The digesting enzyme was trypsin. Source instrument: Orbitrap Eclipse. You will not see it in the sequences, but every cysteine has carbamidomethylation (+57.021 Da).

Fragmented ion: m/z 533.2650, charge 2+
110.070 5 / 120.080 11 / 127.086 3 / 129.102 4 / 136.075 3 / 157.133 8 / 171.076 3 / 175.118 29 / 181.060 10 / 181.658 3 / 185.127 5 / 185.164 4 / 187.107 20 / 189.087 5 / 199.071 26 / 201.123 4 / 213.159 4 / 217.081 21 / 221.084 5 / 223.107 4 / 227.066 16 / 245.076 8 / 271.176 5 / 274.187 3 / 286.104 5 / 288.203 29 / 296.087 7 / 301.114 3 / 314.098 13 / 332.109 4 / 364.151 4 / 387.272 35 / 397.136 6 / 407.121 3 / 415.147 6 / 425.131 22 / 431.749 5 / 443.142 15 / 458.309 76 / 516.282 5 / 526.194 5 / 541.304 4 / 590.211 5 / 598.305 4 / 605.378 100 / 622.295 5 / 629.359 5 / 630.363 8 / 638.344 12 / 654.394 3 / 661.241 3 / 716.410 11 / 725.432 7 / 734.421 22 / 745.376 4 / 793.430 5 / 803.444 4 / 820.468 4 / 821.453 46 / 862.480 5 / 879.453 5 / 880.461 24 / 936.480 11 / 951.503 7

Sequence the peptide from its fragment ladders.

The precursor m/z of 533.2650 at charge 2+ translates to a neutral mass of 1064.515 Da.

y series, read from the C-terminus, starting from water plus a proton (19.018):
y1 175.118: +156.100 = R
y2 288.203: +113.085 = L/I
y3 387.272: +99.069 = V
y4 458.309: +71.037 = A
y5 605.378: +147.069 = F
y6 734.421: +129.043 = E
y7 821.453: +87.032 = S
y8 936.480: +115.027 = D
Delta mass, final y ion to intact peptide (MH+): 129.04 = E

We read the b series from the N-terminus, starting from a proton (1.007):
b2 245.076: +244.069 = perhaps D + E, or M(+15.99) + P (order unknown)
b3 332.109: +87.033 = S

Peptide matched to the spectrum: EDSEFAVLR, computed mass 1064.514 Da. Telling L from I takes more than these masses.

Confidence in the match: secure
Marked peaks: 120.080: imm. F, 175.118: y1, 185.164: VL-CO internal, 213.159: VL internal, 217.081: a2, 227.066: b2-H2O, 245.076: b2, 271.176: y2-NH3, 288.203: y2, 314.098: b3-H2O, 332.109: b3, 364.151: SEF internal, 387.272: y3, 443.142: b4-H2O, 458.309: y4, 590.211: b5-H2O, 605.378: y5, 661.241: b6-H2O, 716.410: y6-H2O, 734.421: y6, 803.444: y7-H2O, 821.453: y7, 936.480: y8